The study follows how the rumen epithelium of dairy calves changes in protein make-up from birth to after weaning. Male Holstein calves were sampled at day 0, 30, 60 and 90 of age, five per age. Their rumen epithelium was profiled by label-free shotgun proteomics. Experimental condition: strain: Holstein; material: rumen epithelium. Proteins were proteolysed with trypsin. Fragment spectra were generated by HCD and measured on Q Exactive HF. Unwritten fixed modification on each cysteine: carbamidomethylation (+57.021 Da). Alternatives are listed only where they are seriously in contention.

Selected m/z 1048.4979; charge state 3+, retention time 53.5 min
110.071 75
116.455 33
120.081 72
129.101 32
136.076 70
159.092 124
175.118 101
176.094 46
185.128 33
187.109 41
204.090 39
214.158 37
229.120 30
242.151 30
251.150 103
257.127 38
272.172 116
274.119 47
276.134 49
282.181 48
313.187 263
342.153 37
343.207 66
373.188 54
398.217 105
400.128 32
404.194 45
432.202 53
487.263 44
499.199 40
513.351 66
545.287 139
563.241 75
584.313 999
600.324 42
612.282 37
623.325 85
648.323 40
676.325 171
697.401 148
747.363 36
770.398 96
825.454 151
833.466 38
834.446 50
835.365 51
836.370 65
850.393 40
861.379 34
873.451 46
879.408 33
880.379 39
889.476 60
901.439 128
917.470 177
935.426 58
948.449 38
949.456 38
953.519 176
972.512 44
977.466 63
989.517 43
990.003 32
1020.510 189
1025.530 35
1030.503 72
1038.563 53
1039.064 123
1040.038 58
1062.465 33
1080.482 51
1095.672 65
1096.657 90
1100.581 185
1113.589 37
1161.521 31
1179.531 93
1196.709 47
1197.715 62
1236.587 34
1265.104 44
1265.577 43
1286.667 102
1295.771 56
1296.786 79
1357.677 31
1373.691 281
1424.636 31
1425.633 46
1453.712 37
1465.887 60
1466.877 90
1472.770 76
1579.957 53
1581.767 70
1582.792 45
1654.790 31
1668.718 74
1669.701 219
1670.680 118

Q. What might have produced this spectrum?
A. VSITCSGSSSNVGTGNYVSWFQQIPGSAPR (confidence 0.99)

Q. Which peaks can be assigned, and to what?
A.
175.118: y1
272.172: y2
343.207: y3
487.263: y5
584.313: y6
697.401: y7
825.454: y8
953.519: y9
1100.581: y10
1286.667: y11
1373.691: y12
1472.770: y13
187.109: b2
1080.482: b11
1179.531: b12
282.181: b3-H2O
861.379: b9-H2O
1062.465: b11-H2O
1161.521: b12-H2O
373.188: int VSW
404.194: int FQQ
120.081: immonium F
136.076: immonium Y
159.092: immonium W

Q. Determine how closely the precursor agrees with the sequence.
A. Calculated m/z 1048.4999 implies an error of -1.9 ppm.

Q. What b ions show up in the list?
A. b2, b11 and b12.

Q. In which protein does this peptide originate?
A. Ig lamda chain variable region (A0A6B9SBQ0), residues 20 to 49; it is shared, with other genes numbering 1.